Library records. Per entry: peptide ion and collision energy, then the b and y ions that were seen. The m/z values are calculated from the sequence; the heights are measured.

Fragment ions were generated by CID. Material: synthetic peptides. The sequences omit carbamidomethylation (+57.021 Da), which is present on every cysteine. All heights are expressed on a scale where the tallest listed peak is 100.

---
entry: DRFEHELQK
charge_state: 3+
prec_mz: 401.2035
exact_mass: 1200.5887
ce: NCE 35
mz: [147.113, 272.135, 275.171, 327.682, 343.156, 388.255, 392.203, 407.678, 419.204, 464.220, 465.738, 517.298, 528.249, 548.246, 654.357, 685.305, 814.348, 927.432]
intensity: [20, 7, 5, 25, 82, 36, 4, 45, 5, 57, 6, 53, 100, 45, 4, 15, 6, 10]
assignment: ["y1", "b2", "y2", "y5^2", "b5^2", "y3", "y6^2", "b6^2", "b3", "b7^2", "y7^2", "y4", "b8^2", "b4", "y5", "b5", "b6", "b7"]

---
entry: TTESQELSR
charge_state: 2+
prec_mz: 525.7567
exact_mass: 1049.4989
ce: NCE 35
mz: [175.119, 203.103, 262.151, 332.145, 375.235, 419.177, 424.709, 475.233, 504.278, 547.236, 632.336, 676.278, 719.368, 789.362, 848.411, 876.395]
intensity: [15, 29, 32, 6, 24, 9, 9, 18, 38, 6, 18, 6, 65, 6, 100, 3]
assignment: ["y1", "b2", "y2", "b3", "y3", "b4", "y7^2", "y8^2", "y4", "b5", "y5", "b6", "y6", "b7", "y7", "b8"]

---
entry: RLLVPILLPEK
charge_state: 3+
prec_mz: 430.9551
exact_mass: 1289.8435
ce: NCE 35
mz: [243.650, 290.202, 300.192, 346.745, 373.208, 383.277, 403.287, 405.260, 459.829, 482.345, 486.292, 599.376, 692.482, 712.460, 805.566, 809.513]
intensity: [2, 42, 8, 11, 15, 6, 29, 100, 13, 53, 18, 34, 13, 4, 4, 4]
assignment: ["y4^2", "b5^2", "y5^2", "b6^2", "y3", "b3", "b7^2", "y7^2", "b8^2", "b4", "y4", "y5", "b6", "y6", "b7", "y7"]

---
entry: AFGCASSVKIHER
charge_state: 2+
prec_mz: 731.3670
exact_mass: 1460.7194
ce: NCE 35
mz: [219.113, 276.134, 304.162, 391.238, 434.754, 436.165, 441.220, 478.270, 507.202, 513.788, 554.305, 579.790, 594.234, 622.314, 644.311, 681.266, 682.399, 695.848, 780.334, 781.468, 868.500, 908.429, 955.532, 1021.514, 1026.569, 1158.572, 1186.600, 1243.621, 1287.615]
intensity: [3, 3, 9, 3, 2, 5, 57, 4, 5, 5, 53, 1, 25, 100, 2, 3, 63, 18, 6, 28, 40, 5, 65, 32, 41, 10, 4, 14, 14]
assignment: ["b2", "b3", "y2", "y6^2", "y7^2", "b4", "y3", "y8^2", "b5", "y9^2", "y4", "b11^2", "b6", "y11^2", "b12^2", "b7", "y5", "y12^2", "b8", "y6", "y7", "b9", "y8", "b10", "y9", "b11", "y10", "y11", "b12"]

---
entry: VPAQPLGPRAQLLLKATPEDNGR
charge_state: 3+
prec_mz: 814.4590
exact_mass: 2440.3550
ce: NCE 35
mz: [268.166, 344.156, 346.183, 394.680, 396.224, 458.772, 461.210, 493.277, 494.246, 550.788, 558.320, 590.253, 606.361, 607.330, 614.862, 663.382, 663.872, 671.404, 687.306, 727.902, 760.435, 763.420, 788.353, 791.993, 827.512, 841.471, 859.390, 878.036, 889.997, 916.536, 918.508, 926.562, 975.050, 987.573, 991.083, 1023.576, 1048.597, 1087.606, 1100.569, 1105.618, 1115.632, 1123.124, 1134.129, 1171.651, 1213.654, 1228.716, 1326.738, 1341.800, 1454.884]
intensity: [1, 2, 38, 2, 8, 2, 13, 2, 11, 5, 8, 3, 6, 7, 6, 3, 7, 21, 55, 30, 8, 10, 41, 63, 31, 12, 59, 69, 6, 2, 12, 6, 10, 24, 4, 100, 53, 5, 12, 6, 5, 19, 7, 4, 3, 3, 1, 11, 13]
assignment: ["b3", "y6^2", "y3", "y7^2", "b4", "b9^2", "y4", "b5", "y9^2", "y10^2", "b11^2", "y5", "b6", "y11^2", "b12^2", "b7", "y12^2", "b13^2", "y6", "y13^2", "b8", "y14^2", "y7", "b15^2", "b16^2", "y15^2", "y8", "b17^2", "y16^2", "b9", "y17^2", "b18^2", "y18^2", "b10", "b19^2", "y19^2", "b20^2", "y20^2", "y10", "b21^2", "b11", "y21^2", "b22^2", "y22^2", "y11", "b12", "y12", "b13", "b14"]

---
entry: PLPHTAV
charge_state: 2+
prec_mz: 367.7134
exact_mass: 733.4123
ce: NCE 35
mz: [118.086, 189.123, 211.144, 273.655, 290.171, 309.174, 319.187, 427.230, 445.256, 524.283, 546.303, 617.341, 637.367]
intensity: [3, 4, 39, 14, 5, 48, 2, 1, 11, 100, 4, 6, 3]
assignment: ["y1", "y2", "b2", "b5^2", "y3", "b6^2", "y6^2", "y4", "b4", "y5", "b5", "b6", "y6"]

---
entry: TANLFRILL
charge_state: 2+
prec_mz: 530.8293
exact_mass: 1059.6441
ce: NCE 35
mz: [173.092, 245.186, 287.135, 352.198, 358.270, 400.219, 408.740, 444.787, 465.282, 480.305, 514.371, 547.287, 661.440, 703.389, 774.524, 816.473, 888.567, 929.557]
intensity: [5, 10, 9, 2, 3, 20, 17, 15, 100, 2, 13, 4, 52, 14, 12, 44, 33, 23]
assignment: ["b2", "y2", "b3", "b6^2", "y3", "b4", "b7^2", "y7^2", "b8^2", "y8^2", "y4", "b5", "y5", "b6", "y6", "b7", "y7", "b8"]

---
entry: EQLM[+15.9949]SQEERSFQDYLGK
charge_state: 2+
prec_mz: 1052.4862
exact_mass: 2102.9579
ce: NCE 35
mz: [480.282, 595.309, 723.367, 862.361, 870.436, 894.381, 923.936, 950.923, 957.468, 979.433, 987.965, 991.404, 1113.569, 1147.505, 1242.611, 1371.654, 1381.605, 1509.664, 1624.691, 1787.754, 1900.838]
intensity: [100, 27, 18, 27, 9, 18, 18, 18, 36, 18, 36, 27, 45, 18, 36, 18, 18, 27, 100, 18, 9]
assignment: ["y4", "y5", "y6", "b7", "y7", "b14^2", "y15^2", "b15^2", "y8", "b16^2", "y16^2", "b8", "y9", "b9", "y10", "y11", "b11", "b12", "b13", "b14", "b15"]

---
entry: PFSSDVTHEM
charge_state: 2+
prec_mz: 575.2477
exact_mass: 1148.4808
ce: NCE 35
mz: [245.128, 279.101, 332.160, 366.155, 409.671, 416.160, 419.193, 436.201, 453.187, 500.722, 517.208, 526.721, 534.219, 616.276, 633.288, 731.303, 734.336, 818.335, 871.394, 905.367, 1000.437, 1052.435]
intensity: [30, 4, 10, 1, 4, 13, 4, 13, 3, 99, 27, 5, 28, 20, 9, 7, 5, 18, 12, 100, 3, 15]
assignment: ["b2", "y2", "b3", "y6^2", "y7^2", "y3", "b4", "b8^2", "y8^2", "b9^2", "y4", "y9^2", "b5", "y5", "b6", "y6", "b7", "y7", "b8", "y8", "b9", "y9"]

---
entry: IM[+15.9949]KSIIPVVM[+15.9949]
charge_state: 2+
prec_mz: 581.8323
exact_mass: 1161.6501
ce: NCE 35
mz: [166.053, 261.127, 265.122, 364.190, 389.222, 449.775, 451.773, 461.243, 476.254, 499.309, 525.290, 574.327, 589.338, 702.422, 774.443, 799.475, 898.543, 902.538, 997.611]
intensity: [1, 2, 11, 1, 2, 2, 2, 100, 2, 11, 6, 5, 3, 79, 2, 1, 13, 6, 16]
assignment: ["y1", "b2", "y2", "y3", "b3", "b8^2", "y8^2", "y4", "b4", "b9^2", "y9^2", "y5", "b5", "b6", "y7", "b7", "b8", "y8", "b9"]